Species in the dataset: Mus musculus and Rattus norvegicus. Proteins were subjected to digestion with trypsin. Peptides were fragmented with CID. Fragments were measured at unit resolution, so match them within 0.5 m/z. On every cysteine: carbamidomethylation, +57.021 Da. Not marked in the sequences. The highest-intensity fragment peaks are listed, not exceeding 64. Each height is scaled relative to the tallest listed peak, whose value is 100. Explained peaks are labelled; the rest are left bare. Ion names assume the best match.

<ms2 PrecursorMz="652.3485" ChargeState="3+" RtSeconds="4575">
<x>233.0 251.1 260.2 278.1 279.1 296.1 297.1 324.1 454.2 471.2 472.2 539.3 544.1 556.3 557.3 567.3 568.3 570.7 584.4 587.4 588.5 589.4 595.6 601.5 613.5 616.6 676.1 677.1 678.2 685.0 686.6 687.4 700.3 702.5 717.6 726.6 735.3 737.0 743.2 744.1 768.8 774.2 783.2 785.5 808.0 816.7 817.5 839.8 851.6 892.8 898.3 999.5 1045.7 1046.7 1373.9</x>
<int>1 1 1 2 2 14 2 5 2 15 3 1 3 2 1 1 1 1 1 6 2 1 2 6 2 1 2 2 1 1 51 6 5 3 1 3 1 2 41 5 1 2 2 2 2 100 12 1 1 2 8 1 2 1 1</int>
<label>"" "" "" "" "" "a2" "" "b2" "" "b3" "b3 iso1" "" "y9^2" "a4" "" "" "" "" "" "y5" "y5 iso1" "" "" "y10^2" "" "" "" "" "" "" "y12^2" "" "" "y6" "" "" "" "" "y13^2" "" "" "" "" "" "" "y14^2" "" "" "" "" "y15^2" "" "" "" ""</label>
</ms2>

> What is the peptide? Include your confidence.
{"CYFLGIDRDIDTLILK": "secure"}

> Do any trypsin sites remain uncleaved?
The chain stayed uncut after R8, which makes 1.

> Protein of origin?
Transmembrane protein 178A (Tmem178a, Q9CZ16, Mus musculus), residues 118 to 133; it is shared, with other genes numbering 1.

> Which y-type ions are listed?
y5, y6, y9, y10, y12, y13, y14 and y15.